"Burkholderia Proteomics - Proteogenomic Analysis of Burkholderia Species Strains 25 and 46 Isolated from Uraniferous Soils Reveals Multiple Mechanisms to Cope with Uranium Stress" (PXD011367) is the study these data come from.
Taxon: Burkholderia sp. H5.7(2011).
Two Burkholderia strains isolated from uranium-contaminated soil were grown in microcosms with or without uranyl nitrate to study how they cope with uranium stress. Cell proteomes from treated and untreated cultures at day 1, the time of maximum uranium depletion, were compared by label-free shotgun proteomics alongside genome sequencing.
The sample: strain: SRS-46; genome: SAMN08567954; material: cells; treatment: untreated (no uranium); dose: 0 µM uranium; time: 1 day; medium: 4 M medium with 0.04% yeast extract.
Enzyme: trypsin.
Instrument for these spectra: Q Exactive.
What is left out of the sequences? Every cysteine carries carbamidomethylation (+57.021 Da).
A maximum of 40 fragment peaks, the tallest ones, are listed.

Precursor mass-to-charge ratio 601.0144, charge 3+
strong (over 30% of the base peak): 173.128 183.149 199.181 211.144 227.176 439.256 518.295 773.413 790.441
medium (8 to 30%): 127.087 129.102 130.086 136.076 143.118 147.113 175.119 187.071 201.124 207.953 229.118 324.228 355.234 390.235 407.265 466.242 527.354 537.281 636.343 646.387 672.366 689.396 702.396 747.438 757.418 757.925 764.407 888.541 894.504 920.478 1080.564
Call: no peptide assigned
Precursor neutral mass: 1800.021 Da